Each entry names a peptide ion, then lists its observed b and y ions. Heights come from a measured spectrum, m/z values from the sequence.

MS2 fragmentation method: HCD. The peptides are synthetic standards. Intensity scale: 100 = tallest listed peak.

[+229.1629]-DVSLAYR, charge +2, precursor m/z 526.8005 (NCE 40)
175.119 100% (y(1))
338.182 11% (y(2))
345.197 46% (b(1))
409.219 6% (y(3))
444.266 22% (b(2))
522.303 4% (y(4))
531.298 78% (b(3))
609.336 16% (y(5))
644.382 75% (b(4))
708.404 77% (y(6))
715.419 69% (b(5))

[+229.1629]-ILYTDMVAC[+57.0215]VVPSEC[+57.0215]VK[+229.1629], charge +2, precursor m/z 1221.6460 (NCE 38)
343.254 72% (b(1))
376.276 65% (y(1))
456.338 48% (b(2))
475.344 11% (y(2))
619.402 23% (b(3))
635.375 23% (y(3))
720.449 8% (b(4))
764.417 13% (y(4))
835.476 70% (b(5))
948.502 100% (y(6))
966.517 34% (b(6))
1047.571 12% (y(7))
1065.585 25% (b(7))
1136.622 19% (b(8))
1296.653 10% (b(9))
1377.707 8% (y(10))
1395.721 6% (b(10))

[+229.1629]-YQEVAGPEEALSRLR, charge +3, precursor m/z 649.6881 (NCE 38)
175.119 69% (y(1))
222.656 3% (y(3)^2)
266.172 8% (y(4)^2)
288.203 16% (y(2))
322.714 8% (y(5)^2)
358.232 62% (y(6)^2)
393.234 34% (b(1))
422.754 49% (y(7)^2)
444.304 6% (y(3))
487.275 2% (y(8)^2)
521.292 44% (b(2))
531.336 14% (y(4))
535.801 37% (y(9)^2)
564.312 44% (y(10)^2)
599.831 23% (y(11)^2)
649.365 100% (y(12)^2)
713.886 8% (y(13)^2)
715.457 16% (y(6))
749.403 73% (b(4))
777.915 24% (y(14)^2)
820.440 59% (b(5))
830.431 22% (b(13)^2)
844.500 12% (y(7))
877.462 70% (b(6))
886.973 19% (b(14)^2)
973.543 5% (y(8))
974.514 2% (b(7))
1070.595 8% (y(9))
1103.557 10% (b(8))
1127.617 5% (y(10))
1198.654 6% (y(11))
1232.600 5% (b(9))
1297.722 2% (y(12))
1303.637 3% (b(10))

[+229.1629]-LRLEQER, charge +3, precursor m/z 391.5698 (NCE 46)
175.119 100% (y(1))
250.181 21% (b(2)^2)
304.162 11% (y(2))
306.723 2% (b(3)^2)
343.254 31% (b(1))
371.245 10% (b(4)^2)
415.728 1% (y(6)^2)
432.220 16% (y(3))
435.274 1% (b(5)^2)
561.263 15% (y(4))
674.347 13% (y(5))

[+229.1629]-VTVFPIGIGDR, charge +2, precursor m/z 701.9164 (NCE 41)
175.119 100% (y(1))
290.146 4% (y(2))
329.239 59% (b(1))
347.167 9% (y(3))
430.286 69% (b(2))
460.251 6% (y(4))
517.273 16% (y(5))
529.355 74% (b(3))
630.357 5% (y(6))
676.423 87% (b(4))
727.410 41% (y(7))
773.476 6% (b(5))
874.478 24% (y(8))
886.560 7% (b(6))
943.581 12% (b(7))
973.547 15% (y(9))
1074.594 41% (y(10))

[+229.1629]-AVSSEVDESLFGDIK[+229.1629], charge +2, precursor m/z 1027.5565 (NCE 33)
301.207 38% (b(1))
376.276 48% (y(1))
400.276 39% (b(2))
487.308 18% (b(3))
489.360 100% (y(2))
574.340 9% (b(4))
604.387 10% (y(3))
661.408 24% (y(4))
703.382 31% (b(5))
802.451 19% (b(6))
808.477 22% (y(5))
917.478 45% (b(7))
921.561 9% (y(6))
1008.593 18% (y(7))
1046.520 17% (b(8))
1133.552 16% (b(9))
1137.635 25% (y(8))
1246.636 10% (b(10))
1252.662 14% (y(9))
1351.731 8% (y(10))
1393.705 9% (b(11))
1450.726 2% (b(12))
1480.773 4% (y(11))
1565.753 22% (b(13))
1567.805 5% (y(12))
1654.837 7% (y(13))
1678.837 4% (b(14))
1753.906 3% (y(14))

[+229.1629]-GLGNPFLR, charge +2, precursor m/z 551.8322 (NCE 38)
175.119 73% (y(1))
287.192 12% (b(1))
288.203 6% (y(2))
400.276 9% (b(2))
457.297 10% (b(3))
532.324 12% (y(4))
571.340 100% (b(4))
646.367 1% (y(5))
668.393 3% (b(5))
703.389 7% (y(6))
815.461 16% (b(6))
816.473 8% (y(7))
928.545 6% (b(7))

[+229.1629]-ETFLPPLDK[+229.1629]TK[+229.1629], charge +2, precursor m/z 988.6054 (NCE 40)
359.213 44% (b(1))
376.276 41% (y(1))
460.260 71% (b(2))
477.323 12% (y(2))
607.329 100% (b(3))
628.903 21% (y(7)^2)
720.413 51% (b(4))
834.581 41% (y(3))
949.608 11% (y(4))
1062.692 5% (y(5))
1159.745 22% (y(6))
1256.798 70% (y(7))
1369.882 5% (y(8))

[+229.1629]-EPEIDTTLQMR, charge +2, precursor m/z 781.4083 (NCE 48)
175.119 75% (y(1))
306.159 11% (y(2))
359.213 100% (b(1))
434.218 9% (y(3))
456.266 7% (b(2))
547.302 8% (y(4))
585.308 68% (b(3))
648.350 6% (y(5))
698.392 13% (b(4))
749.397 42% (y(6))
813.419 32% (b(5))
914.467 10% (b(6))
977.508 7% (y(8))
1203.604 8% (y(10))

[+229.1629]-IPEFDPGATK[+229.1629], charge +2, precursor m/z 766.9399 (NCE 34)
343.254 64% (b(1))
351.721 2% (y(5)^2)
376.276 7% (y(1))
477.323 7% (y(2))
548.361 3% (y(3))
569.350 5% (b(3))
595.816 7% (y(9)^2)
605.382 3% (y(4))
702.435 100% (y(5))
716.418 3% (b(4))
817.462 5% (y(6))
831.445 33% (b(5))
964.530 5% (y(7))
1056.556 2% (b(8))
1093.573 2% (y(8))
1190.625 53% (y(9))

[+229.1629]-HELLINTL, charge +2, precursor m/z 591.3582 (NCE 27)
132.102 4% (y(1))
233.150 60% (y(2))
347.193 28% (y(3))
361.724 74% (b(4)^2)
367.229 5% (b(1))
418.266 42% (b(5)^2)
460.277 5% (y(4))
475.287 100% (b(6)^2)
496.272 12% (b(2))
525.811 62% (b(7)^2)
573.361 4% (y(5))
609.356 27% (b(3))
722.440 64% (b(4))
835.524 60% (b(5))
949.567 21% (b(6))
1050.615 1% (b(7))

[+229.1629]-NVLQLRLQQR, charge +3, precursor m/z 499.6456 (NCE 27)
175.119 100% (y(1))
443.282 100% (b(2))
477.308 67% (b(6)^2)
544.320 67% (y(4))
556.366 67% (b(3))
597.880 67% (b(8)^2)
661.909 100% (b(9)^2)
684.424 33% (b(4))

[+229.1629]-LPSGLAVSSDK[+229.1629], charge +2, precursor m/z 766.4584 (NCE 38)
343.254 100% (b(1))
376.276 70% (y(1))
440.307 3% (b(2))
491.303 8% (y(2))
527.339 5% (b(3))
578.335 14% (y(3))
584.361 8% (b(4))
595.335 4% (y(10)^2)
665.367 36% (y(4))
697.445 10% (b(5))
764.435 15% (y(5))
768.482 12% (b(6))
835.472 16% (y(6))
867.550 7% (b(7))
948.556 3% (y(7))
954.582 2% (b(8))
1005.578 6% (y(8))
1092.610 5% (y(9))
1156.641 5% (b(10))
1189.663 43% (y(10))

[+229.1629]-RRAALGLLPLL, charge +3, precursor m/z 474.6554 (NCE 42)
132.102 16% (y(1))
245.186 4% (y(2))
271.690 1% (b(2)^2)
342.239 4% (y(3))
342.727 2% (b(4)^2)
386.271 2% (b(1))
399.269 2% (b(5)^2)
427.780 63% (b(6)^2)
484.322 100% (b(7)^2)
540.864 42% (b(8)^2)
589.390 7% (b(9)^2)
645.932 1% (b(10)^2)
854.552 5% (b(6))
967.636 7% (b(7))
1080.720 1% (b(8))